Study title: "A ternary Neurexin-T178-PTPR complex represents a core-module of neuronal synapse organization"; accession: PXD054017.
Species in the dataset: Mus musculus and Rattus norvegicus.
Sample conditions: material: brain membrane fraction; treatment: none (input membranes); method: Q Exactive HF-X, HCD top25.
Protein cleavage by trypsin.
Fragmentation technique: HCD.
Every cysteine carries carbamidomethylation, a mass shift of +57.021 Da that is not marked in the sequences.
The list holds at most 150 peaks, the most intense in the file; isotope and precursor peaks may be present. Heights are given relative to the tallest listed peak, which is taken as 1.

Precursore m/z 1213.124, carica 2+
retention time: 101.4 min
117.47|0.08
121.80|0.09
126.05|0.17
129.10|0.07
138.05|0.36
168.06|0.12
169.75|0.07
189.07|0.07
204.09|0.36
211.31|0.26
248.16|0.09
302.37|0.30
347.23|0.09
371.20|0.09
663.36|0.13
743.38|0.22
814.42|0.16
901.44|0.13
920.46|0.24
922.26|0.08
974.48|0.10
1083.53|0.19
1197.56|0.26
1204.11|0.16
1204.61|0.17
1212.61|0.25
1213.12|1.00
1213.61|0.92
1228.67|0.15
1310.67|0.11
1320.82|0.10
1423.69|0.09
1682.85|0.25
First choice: KNQMQIASTLLNYGAETNTVTK (confidence 99%)
PTMs: none; Chemical formula: C103H173N29O36S; Share of listed intensity explained: 64%; Cleavages seen: 11 of 21; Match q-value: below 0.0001; Measured neutral mass: 2424.233 Da; Order not fixed by the main ion series: K1-Q3, M4-I6, T9-L10, G14-E16, T17-T19, T21-K22
Fragment annotation:
- y2 +TK, 248.16
- y3 +V, 347.23
- y6 +TNT, 663.36
- y9 +GAE, 920.46
- y10 +Y, 1083.53
- y11 +N, 1197.56
- y12 +L, 1310.67
- y16, 1682.85
- b3 +KNQ, 371.20
- b6 +MQI, 743.38
- b7 +A, 814.42
- b8 +S, 901.44
- b11 +TLL, 1228.67
- y1-H2O, 129.10
- precursor-H2O++, 1204.11
- precursor++, 1213.12
- precursor-H2O++ 13C, 1204.61
- precursor++ 13C, 1213.61